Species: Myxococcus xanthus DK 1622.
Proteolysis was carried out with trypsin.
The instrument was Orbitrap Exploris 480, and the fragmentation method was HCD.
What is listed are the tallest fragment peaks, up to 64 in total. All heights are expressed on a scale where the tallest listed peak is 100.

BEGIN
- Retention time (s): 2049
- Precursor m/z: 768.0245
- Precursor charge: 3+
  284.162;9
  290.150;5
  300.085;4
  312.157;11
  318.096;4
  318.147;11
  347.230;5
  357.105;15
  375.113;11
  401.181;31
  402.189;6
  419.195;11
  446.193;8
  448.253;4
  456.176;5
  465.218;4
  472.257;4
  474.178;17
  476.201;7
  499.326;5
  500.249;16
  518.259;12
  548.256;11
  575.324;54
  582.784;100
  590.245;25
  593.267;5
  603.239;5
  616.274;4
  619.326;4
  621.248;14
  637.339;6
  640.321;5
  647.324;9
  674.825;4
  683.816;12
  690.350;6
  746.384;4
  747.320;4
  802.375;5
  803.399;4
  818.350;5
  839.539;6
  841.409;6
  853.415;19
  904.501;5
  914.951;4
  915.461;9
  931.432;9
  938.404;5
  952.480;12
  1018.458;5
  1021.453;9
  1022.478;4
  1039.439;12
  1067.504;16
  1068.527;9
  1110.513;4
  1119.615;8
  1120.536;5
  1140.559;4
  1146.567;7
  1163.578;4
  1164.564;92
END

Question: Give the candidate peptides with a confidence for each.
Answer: DDSGVFPGYTVPN[+0.9840]VYDPMISK - near certain, 99%

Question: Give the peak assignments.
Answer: y3 +ISK (347.230), y5 +PM (575.324), y6 +D (690.350), y7 +Y (853.415), y8 +V (952.480), y9 +N[+0.9840] (1067.504), y10 +P (1164.564), y10^2+ (582.784), y15^2+ (841.409), y16^2+ +F (914.951), b3 +DDS (318.096), b4 +G (375.113), b5 +V (474.178), b6 +F (621.248), b9 +PGY (938.404), b10 +T (1039.439), y10-H2O (1146.567), b3-H2O (300.085), b4-H2O (357.105), b5-H2O (456.176), b6-H2O (603.239), internal VPN[+0.9840] (312.157), internal PGY (318.147), internal PGYT (419.195), internal PGYTV (518.259), internal PN[+0.9840]VYD (590.245)

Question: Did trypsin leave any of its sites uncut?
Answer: None.

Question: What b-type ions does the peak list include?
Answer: b3, b4, b5, b6, b9 and b10.

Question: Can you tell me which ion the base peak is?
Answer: The identity of the m/z 582.784 peak is y10^2+: the last 10 residues (PNVYDPMISK), charge 2+.

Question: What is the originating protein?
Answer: Propionyl-CoA carboxylase, alpha subunit (pccA, Q1DDA2), residues 369 to 389.